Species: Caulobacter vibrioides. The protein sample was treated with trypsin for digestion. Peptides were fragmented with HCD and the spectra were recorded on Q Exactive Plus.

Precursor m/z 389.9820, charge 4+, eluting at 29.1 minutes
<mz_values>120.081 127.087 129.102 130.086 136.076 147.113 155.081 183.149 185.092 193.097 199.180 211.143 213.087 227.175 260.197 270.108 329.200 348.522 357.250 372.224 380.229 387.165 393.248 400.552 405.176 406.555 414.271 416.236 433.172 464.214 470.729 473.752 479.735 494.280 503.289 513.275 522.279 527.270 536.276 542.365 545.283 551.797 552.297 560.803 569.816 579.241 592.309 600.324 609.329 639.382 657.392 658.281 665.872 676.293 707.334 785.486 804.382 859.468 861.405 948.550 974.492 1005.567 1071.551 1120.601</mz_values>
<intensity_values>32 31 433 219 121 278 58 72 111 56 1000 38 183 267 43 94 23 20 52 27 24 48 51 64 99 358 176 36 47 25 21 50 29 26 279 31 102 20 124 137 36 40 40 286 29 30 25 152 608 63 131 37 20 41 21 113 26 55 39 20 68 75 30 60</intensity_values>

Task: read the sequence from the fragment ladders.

For the precursor at m/z 389.9820 in charge state 4+, the neutral mass is 1555.899 Da.

The y series is read from the C-terminus and starts from water plus a proton (19.018):
y1 147.113: +128.095 = K
y2 260.197: +113.084 = L/I
y3 357.250: +97.053 = P
y4 414.271: +57.021 = G
y5 542.365: +128.094 = K
y6 657.392: +115.027 = D
y7 785.486: +128.094 = K
y8 948.550: +163.064 = Y
y9 1005.567: +57.017 = G
y10 1120.601: +115.034 = D
From the last y ion to the whole peptide (MH+): 436.31 = an open gap

Combined: <gap 436.31>DGYKDKGPLK. These steps give only the mass of each gap. L is written for L/I.

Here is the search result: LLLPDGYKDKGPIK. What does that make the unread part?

Gap 436.31 -> LLLP (436.305)
Calculated mass 1555.897 Da; observed 1555.899 Da.

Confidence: 0.99
Ions assigned: 127.087 internal-GP-28; 129.102 y1-18; 130.086 y1-17; 136.076 Imm-Y; 147.113 y1; 155.081 internal-GP; 183.149 internal-LP-28; 185.092 internal-PD-28; 199.180 a2; 211.143 internal-LP; 213.087 internal-PD; 227.175 b2; 260.197 y2; 270.108 internal-PDG; 329.200 y6^2; 357.250 y3; 372.224 internal-KDK; 393.248 y7^2; 406.555 y11^3; 414.271 y4; 433.172 internal-PDGY; 464.214 internal-DGYK; 494.280 y9-18^2; 503.289 y9^2; 542.365 y5; 551.797 y10-18^2; 552.297 y10-18^2 M+1; 560.803 y10^2; 600.324 y11-18^2; 609.329 y11^2; 639.382 y6-18; 657.392 y6; 665.872 y12^2; 676.293 internal-PDGYKD; 785.486 y7; 948.550 y8; 1005.567 y9; 1120.601 y10